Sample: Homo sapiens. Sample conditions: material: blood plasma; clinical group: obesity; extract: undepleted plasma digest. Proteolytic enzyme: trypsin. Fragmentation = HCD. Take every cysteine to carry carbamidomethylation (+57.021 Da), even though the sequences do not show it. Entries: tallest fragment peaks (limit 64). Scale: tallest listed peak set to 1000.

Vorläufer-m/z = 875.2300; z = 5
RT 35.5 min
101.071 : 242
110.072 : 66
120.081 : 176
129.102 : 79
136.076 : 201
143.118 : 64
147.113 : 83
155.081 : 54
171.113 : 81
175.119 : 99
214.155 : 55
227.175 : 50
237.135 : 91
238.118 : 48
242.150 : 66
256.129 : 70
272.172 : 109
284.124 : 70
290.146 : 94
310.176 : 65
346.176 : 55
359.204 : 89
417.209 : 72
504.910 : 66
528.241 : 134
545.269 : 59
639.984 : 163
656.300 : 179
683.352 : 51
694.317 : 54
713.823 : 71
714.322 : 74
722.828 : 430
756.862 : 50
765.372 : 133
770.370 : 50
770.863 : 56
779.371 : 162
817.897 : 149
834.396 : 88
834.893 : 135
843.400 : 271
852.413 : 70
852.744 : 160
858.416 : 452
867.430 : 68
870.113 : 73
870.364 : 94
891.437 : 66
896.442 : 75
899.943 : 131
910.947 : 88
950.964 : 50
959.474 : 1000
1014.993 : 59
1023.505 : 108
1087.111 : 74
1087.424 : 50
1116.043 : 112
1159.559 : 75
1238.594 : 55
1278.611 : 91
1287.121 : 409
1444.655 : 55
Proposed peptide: TPFVTHPGYDTGNGIQLPGTSGQQPSVGQQMIFEEHGFRR at M+1
How sure: good, 90%
Modified residues: none
Formula: C192H288N56O60S
Theoretical neutral mass: 4370.0927 Da
Matched intensity: 75%
Source protein: Fibronectin (FN1, P02751)
Protein positions: 2111-2150
Order taken from the database: T1-F3, V4-H6, P7-N13, G19-T20, G22-Q23, G28-R39
Interpreted peaks: [(101.07, "immonium Q"), (110.07, "immonium H"), (120.08, "immonium F"), (136.08, "immonium Y"), (155.08, "internal-PG"), (171.11, "a2+"), (175.12, "y1+"), (214.16, "internal-IQ-CO"), (238.12, "internal-PGT-H2O"), (242.15, "internal-IQ"), (256.13, "internal-PGT"), (346.18, "b3+"), (528.24, "internal-PGTSGQ"), (639.98, "y16+++"), (683.35, "b6+"), (694.32, "b13++"), (713.82, "b14-H2O++"), (714.32, "b14-NH3++"), (722.83, "b14++"), (770.37, "b15-H2O++"), (770.86, "b15-NH3++"), (779.37, "b15++"), (817.90, "y13++"), (834.40, "b16-H2O++"), (834.89, "b16-NH3++"), (843.40, "b16++"), (858.42, "y23+++"), (867.43, "y14++"), (891.44, "b17-NH3++"), (899.94, "b17++"), (910.95, "y15++"), (950.96, "y16-NH3++"), (959.47, "y16++"), (1014.99, "y17-NH3++"), (1023.51, "y17++"), (1116.04, "y19++"), (1159.56, "y20++"), (1238.59, "y22++"), (1278.61, "y23-NH3++"), (1287.12, "y23++"), (1444.66, "b14+")]